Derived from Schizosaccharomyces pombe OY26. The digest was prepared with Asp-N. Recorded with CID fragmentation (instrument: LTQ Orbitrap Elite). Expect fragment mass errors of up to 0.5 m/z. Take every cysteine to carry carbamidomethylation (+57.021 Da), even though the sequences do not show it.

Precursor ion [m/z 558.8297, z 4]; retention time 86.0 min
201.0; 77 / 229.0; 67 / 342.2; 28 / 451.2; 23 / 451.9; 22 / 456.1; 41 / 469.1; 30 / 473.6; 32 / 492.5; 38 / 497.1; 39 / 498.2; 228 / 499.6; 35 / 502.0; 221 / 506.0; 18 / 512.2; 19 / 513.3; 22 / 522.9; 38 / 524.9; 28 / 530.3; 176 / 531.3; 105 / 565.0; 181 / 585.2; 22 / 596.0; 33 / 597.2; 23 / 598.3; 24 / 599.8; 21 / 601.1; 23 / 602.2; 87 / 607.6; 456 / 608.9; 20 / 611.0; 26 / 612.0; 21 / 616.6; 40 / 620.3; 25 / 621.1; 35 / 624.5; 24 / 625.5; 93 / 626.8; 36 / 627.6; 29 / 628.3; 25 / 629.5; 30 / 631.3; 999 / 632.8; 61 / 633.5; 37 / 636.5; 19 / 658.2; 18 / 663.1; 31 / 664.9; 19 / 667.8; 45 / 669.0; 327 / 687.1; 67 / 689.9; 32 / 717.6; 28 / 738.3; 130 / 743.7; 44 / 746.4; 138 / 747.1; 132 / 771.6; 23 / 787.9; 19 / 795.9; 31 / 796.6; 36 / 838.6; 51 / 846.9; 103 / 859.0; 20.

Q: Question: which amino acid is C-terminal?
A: R (arginine).

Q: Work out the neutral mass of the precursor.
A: 2231.290 Da = 4 × (m/z − 1.00728).

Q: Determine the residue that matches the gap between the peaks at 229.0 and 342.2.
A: With a residue mass of 113.1, leucine or isoleucine (L/I) matches the gap of 113.2.

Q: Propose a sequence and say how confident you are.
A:
* DLIAKTVPIAGRIYRNLYR	99%

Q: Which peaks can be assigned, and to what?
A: y16(3+) = 631.3 | y15(3+) = 607.6 | y17(3+) = 669.0 | y12(3+) = 498.2 | y14(3+) or y4 = 565.0 | y12(2+) = 746.4 | y14(2+) = 846.9 | a2 = 201.0 | b2 = 229.0 | y13(2+) = 795.9 | b3 = 342.2 | y3 = 451.2

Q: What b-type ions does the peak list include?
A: b2 and b3.

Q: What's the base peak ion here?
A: Identity of m/z 631.3: y16(3+) - the last 16 residues (AKTVPIAGRIYRNLYR), charge 3+.

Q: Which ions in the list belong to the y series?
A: y3, y12, y13, y14, y15, y16 and y17.

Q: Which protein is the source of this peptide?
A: Probable citrate synthase, mitochondrial (cit1, Q10306), residues 223 to 241.